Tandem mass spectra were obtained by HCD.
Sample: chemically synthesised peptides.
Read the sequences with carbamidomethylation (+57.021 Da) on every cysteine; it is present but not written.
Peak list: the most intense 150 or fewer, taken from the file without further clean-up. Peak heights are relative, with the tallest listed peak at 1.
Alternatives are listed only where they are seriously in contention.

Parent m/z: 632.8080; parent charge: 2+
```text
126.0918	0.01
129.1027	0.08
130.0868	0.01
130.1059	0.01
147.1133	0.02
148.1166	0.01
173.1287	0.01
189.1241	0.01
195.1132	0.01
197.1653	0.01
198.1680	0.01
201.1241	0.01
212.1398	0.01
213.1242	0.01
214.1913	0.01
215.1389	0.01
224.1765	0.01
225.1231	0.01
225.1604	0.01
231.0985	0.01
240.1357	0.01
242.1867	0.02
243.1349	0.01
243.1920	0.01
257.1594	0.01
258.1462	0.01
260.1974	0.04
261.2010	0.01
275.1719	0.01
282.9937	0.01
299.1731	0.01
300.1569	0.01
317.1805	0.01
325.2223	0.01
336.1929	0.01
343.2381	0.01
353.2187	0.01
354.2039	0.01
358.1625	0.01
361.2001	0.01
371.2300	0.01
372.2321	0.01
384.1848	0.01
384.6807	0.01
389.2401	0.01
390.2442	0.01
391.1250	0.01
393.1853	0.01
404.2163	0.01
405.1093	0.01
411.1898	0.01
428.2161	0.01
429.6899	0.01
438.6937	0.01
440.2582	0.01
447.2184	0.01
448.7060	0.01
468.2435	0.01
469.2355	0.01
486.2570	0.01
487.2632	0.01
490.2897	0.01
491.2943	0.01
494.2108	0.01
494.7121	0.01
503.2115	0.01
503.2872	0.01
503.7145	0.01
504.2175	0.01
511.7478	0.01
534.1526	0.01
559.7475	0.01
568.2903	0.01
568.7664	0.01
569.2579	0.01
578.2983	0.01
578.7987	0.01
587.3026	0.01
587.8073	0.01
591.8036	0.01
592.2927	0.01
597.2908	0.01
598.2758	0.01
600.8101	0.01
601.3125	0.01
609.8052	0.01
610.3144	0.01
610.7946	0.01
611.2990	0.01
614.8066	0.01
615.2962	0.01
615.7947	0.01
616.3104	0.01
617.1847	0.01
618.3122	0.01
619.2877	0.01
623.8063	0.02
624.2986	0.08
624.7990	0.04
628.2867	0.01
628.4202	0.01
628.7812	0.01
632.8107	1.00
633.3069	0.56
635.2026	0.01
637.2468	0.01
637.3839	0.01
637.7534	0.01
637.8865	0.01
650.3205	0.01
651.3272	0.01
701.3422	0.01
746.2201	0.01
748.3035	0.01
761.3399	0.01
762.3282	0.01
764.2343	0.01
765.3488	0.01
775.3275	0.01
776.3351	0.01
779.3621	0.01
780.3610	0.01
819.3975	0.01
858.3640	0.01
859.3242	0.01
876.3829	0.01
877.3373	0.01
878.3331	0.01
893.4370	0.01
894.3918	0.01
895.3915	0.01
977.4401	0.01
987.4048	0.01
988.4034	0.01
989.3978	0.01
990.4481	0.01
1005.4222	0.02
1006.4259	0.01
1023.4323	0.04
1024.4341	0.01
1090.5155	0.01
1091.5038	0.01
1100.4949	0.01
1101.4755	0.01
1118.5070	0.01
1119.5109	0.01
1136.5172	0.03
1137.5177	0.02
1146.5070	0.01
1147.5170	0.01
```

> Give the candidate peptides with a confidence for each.
KLEDECTELK [99%]

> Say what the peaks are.
129.10 y1-H2O, 130.09 y1-NH3, 130.11 y1-H2O 13C, 147.11 y1, 148.12 y1 13C, 214.19 a2, 215.14 int. LE-CO, 224.18 b2-H2O, 225.12 int. LE-H2O, 225.16 b2-NH3, 231.10 int. TE, 242.19 b2, 243.13 int. LE, 243.19 b2 13C, 260.20 y2, 261.20 y2 13C, 343.24 a3, 353.22 b3-H2O, 354.20 b3-NH3, 358.16 int. LED, 371.23 b3, 372.23 b3 13C, 389.24 y3, 390.24 y3 13C, 405.11 int. DEC, 429.69 b7-H2O(2+), 438.69 b7(2+), 468.24 b4-H2O, 469.24 b4-NH3, 486.26 b4, 487.26 b4 13C, 490.29 y4, 491.29 y4 13C, 494.21 b8-H2O(2+), 494.71 b8-H2O(2+) 13C, 503.21 b8(2+), 503.71 b8(2+) 13C, 504.22 int. CTEL, 534.15 int. EDEC, 568.77 y9(2+), 587.30 a5, 597.29 b5-H2O, 598.28 b5-NH3, 615.30 b5, 623.81 parent-H2O(2+), 624.30 parent-NH3(2+), 624.80 parent-NH3(2+) 13C, 632.81 parent(2+), 633.31 parent(2+) 13C, 650.32 y5, 651.33 y5 13C, 775.33 b6, 776.34 b6 13C, 779.36 y6, 780.36 y6 13C, 858.36 b7-H2O, 876.38 b7, 894.39 y7, 895.39 y7 13C, 987.40 b8-H2O, 988.40 b8-H2O 13C, 1005.42 b8, 1006.43 b8 13C, 1023.43 y8, 1024.43 y8 13C, 1090.52 a9, 1100.49 b9-H2O, 1101.48 b9-NH3, 1118.51 b9, 1119.51 b9 13C, 1136.52 y9, 1137.52 y9 13C